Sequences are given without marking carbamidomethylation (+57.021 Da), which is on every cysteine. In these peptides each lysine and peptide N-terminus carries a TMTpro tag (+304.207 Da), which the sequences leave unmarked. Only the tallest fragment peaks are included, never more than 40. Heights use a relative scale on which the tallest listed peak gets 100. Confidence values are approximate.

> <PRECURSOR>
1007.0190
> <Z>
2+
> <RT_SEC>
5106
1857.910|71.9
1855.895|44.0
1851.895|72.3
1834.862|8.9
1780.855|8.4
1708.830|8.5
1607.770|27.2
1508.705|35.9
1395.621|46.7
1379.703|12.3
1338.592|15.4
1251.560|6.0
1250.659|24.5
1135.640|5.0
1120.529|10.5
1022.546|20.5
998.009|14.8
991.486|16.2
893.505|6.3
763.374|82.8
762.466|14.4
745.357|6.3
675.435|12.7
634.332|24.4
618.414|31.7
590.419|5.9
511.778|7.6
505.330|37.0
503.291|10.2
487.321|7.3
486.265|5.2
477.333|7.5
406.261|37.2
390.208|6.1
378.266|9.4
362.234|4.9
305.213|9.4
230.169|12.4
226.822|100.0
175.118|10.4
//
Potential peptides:
- TVLGSMELDEMLSQR, 99%
Mods: only the fixed ones
Calculated monoisotopic mass: 2012.0243 Da
Precursor error: -0.4 ppm
Intensity explained: 62%
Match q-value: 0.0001
Fragment assignments:
y1: 175.118
tag ion: 305.213
a1: 378.266
y3: 390.208
b1: 406.261
a2: 477.333
y4-17: 486.265
b2-18: 487.321
y4: 503.291
b2: 505.330
a3: 590.419
b3: 618.414
y5: 634.332
b4: 675.435
y6-18: 745.357
b5: 762.466
y6: 763.374
b6: 893.505
y8: 991.486
parent-18(2+): 998.009
b7: 1022.546
y9: 1120.529
b8: 1135.640
b9: 1250.659
y10: 1251.560
y11: 1338.592
b10: 1379.703
y12: 1395.621
y13: 1508.705
y14: 1607.770

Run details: Digestion: trypsin. The mass spectrometer was Orbitrap Fusion Lumos.